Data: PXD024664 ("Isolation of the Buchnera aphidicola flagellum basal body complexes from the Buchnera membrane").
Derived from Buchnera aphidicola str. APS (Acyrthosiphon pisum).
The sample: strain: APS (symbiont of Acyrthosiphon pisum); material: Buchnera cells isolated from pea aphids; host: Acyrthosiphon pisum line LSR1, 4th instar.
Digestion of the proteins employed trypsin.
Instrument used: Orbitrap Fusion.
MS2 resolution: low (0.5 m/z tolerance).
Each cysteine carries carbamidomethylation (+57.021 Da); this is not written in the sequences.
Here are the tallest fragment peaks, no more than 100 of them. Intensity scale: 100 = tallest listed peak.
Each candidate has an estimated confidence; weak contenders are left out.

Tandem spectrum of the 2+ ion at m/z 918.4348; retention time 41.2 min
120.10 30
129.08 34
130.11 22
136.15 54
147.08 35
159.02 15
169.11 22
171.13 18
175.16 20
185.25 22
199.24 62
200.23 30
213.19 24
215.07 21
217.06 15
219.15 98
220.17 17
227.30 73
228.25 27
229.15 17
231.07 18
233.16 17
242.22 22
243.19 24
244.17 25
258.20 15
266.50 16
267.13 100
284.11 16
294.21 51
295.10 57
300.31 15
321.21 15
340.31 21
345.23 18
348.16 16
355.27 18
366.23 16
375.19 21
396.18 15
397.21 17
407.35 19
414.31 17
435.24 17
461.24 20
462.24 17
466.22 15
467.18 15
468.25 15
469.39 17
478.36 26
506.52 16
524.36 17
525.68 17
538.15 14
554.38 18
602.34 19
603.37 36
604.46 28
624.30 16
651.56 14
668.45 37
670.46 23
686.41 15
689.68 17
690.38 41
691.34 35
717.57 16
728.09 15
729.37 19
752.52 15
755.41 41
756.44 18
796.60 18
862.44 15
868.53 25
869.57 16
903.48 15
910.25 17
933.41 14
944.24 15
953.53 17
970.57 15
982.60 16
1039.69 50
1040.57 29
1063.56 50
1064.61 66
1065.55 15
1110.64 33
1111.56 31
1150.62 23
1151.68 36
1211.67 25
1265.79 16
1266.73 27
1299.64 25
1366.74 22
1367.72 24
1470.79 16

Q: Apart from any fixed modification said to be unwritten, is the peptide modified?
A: The answer is no.

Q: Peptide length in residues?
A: Peptide length = 18 residues.

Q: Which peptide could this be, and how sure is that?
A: {"YMAGDSTAGNLSGGFIFK": "near certain, 99%"}

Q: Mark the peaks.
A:
267.13	a2
295.10	b2
294.21	y2
1039.69	y10
1063.56	b11-H2O
755.41	y7
668.45	y6
147.08	y1
129.08	y1-H2O
1110.64	y11
120.10	immonium F
1040.57	y10 M+1
868.53	y8
1211.67	y12
407.35	y3
554.38	y4
756.44	y7 M+1
869.57	y8 M+1
348.16	b3-H2O
982.60	y9
1470.79	y15
366.23	b3
538.15	b5

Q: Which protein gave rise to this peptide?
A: PTS system glucose-specific EIICB component (ptsG, P57437), residues 240 to 257.

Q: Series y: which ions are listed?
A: y1, y2, y3, y4, y6, y7, y8, y9, y10, y11, y12 and y15.

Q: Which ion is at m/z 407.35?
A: The identity of the m/z 407.35 peak is y3: the last 3 residues (IFK), charge 1+.

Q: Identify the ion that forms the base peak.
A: m/z 267.13 is due to a2, that is, the first 2 residues (YM), charge 1+, minus CO.